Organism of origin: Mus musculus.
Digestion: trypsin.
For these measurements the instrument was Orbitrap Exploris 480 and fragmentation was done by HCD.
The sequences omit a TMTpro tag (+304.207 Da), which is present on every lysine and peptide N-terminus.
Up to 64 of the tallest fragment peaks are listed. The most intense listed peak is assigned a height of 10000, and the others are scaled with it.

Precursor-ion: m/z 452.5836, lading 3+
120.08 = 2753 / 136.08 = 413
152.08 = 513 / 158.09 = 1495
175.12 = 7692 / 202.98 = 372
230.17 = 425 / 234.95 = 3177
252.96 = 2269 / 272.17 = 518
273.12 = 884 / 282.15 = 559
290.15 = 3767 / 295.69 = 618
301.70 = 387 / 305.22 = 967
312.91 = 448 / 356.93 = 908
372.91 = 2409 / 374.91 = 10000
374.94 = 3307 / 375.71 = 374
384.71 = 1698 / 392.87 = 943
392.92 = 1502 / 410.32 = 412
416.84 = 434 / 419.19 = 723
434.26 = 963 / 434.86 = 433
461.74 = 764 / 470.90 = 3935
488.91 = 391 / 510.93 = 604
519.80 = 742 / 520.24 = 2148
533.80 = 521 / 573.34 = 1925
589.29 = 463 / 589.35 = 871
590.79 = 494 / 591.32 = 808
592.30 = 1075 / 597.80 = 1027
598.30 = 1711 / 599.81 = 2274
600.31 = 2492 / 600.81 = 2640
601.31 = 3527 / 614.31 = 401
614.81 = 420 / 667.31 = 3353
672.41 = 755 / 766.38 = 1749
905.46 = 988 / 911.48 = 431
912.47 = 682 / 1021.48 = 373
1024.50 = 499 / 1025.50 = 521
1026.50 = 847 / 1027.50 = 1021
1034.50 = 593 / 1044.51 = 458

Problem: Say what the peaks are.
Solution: 175.12 y_1 +R, 290.15 y_2 +D, 419.19 y_3 +E, 520.24 y_4 +T, 667.31 y_5 +F, 766.38 y_6 +V, 461.74 y_7++ +R, 434.26 b_1 +E, 295.69 b_2++ +R, 533.80 b_6++, 591.32 b_7++ +D, 158.09 y_1-NH3, 273.12 y_2-NH3, 905.46 y_7-NH3, 573.34 b_2-NH3, 672.41 b_3-NH3, 120.08 imm(F), 305.22 cleaved tag

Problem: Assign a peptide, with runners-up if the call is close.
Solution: ERVFTEDR
Probability: 99%
Alternatives: n/a

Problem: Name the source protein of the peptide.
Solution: RAC-beta serine/threonine-protein kinase (Akt2, Q60823), residues 244 to 251.

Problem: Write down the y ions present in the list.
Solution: y1, y2, y3, y4, y5, y6 and y7.

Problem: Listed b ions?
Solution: b1, b2, b6 and b7.